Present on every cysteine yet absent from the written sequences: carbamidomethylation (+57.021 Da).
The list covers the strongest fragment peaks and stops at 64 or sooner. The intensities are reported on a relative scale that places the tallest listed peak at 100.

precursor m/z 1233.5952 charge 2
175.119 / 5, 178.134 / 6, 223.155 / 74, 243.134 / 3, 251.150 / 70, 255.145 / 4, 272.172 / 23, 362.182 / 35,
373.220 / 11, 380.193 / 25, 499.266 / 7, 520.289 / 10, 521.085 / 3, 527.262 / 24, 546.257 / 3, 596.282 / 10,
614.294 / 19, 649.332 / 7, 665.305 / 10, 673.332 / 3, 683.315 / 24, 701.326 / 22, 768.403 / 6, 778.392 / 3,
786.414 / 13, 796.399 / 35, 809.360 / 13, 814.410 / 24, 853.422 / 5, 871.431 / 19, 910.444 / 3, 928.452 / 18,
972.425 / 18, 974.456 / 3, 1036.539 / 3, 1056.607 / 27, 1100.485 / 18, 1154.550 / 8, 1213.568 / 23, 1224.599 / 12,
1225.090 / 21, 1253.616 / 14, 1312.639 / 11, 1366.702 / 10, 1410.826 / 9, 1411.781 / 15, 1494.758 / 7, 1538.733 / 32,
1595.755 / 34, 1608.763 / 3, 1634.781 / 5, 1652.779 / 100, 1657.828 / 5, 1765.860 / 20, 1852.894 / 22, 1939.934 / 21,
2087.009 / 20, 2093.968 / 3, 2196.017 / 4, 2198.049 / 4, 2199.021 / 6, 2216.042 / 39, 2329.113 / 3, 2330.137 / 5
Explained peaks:
y1 175.119
y2 272.172
y3 373.220
y4 520.289
y5 649.332
y6 809.360
y7 972.425
y8 1100.485
y9 1213.568
y10 1312.639
y12 1538.733
y13 1595.755
y14 1652.779
y15 1765.860
y16 1852.894
y17 1939.934
y18 2087.009
y19 2216.042
y20 2329.113
b2 251.150
b3 380.193
b4 527.262
b5 614.294
b6 701.326
b7 814.410
b8 871.431
b9 928.452
b11 1154.550
b12 1253.616
b13 1366.702
b14 1494.758
b15 1657.828
b18 2093.968
y2-17 255.145
y19-17 2199.021
b3-18 362.182
b5-18 596.282
b6-18 683.315
b7-18 796.399
b8-18 853.422
b9-18 910.444
a2 223.155
a4 499.266
a6 673.332
a7 786.414
p-17(2+) 1225.090
int(IE) 243.134
y20+i 2330.137
Proposed peptide: HIEFSSIGGPEVLQYCEFTPR, probability 99%
Molecular formula: C111H164N28O34S; Monoisotopic mass: 2465.1685 Da; Share of listed intensity explained: 89%; Measured neutral mass: 2465.176 Da; Residues the ladder does not order: P10-E11

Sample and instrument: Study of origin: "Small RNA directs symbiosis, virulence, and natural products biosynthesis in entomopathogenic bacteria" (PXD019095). Origin (species): Photorhabdus laumondii. The proteins had been digested by trypsin. Spectra from Q Exactive.